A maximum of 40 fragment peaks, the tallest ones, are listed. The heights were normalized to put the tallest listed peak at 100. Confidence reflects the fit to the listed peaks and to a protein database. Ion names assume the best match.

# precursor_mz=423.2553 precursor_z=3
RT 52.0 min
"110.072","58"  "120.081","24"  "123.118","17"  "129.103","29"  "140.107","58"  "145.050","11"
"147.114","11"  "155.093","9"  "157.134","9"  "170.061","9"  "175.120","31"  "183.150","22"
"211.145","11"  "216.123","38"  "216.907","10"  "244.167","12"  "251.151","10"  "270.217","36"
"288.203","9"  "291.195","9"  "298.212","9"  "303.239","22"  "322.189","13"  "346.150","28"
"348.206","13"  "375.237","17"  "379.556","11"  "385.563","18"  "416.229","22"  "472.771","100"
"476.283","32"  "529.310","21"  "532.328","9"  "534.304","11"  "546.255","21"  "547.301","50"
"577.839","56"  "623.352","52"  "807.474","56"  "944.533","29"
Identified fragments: y_1 at 175.120; y_2 at 288.203; y_3 at 375.237; y_4 at 476.283; y_5 at 623.352; y_6 at 807.474; y_7 at 944.533; y_7(2+) at 472.771; y_8(2+) at 529.310; y_9(2+) at 577.839; y_9(3+) at 385.563; b_2 at 211.145; a_2 at 183.150; int(LH) at 251.151; int(HK[Propionyl]) at 322.189; int(PLH) at 348.206; int(PLHK[Propionyl]) at 532.328; immonium H at 110.072; immonium F at 120.081
Candidate sequences: {"IPLHK[Propionyl]FTSIR": 0.90}
Modified residues: propionylation on K5
Formula: C60H98N16O14
Intensity explained: 57%
Bond coverage: 9 of 9
Species: Homo sapiens
Stretches of unproven order: none

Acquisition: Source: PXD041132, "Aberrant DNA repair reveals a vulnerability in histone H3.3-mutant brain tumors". The sample is from Homo sapiens. Sample conditions: strain: U2OS; material: cells (histone gel bands from total extract). enzyme=trypsin. Instrument used: Q Exactive HF. Fragmentation used: HCD.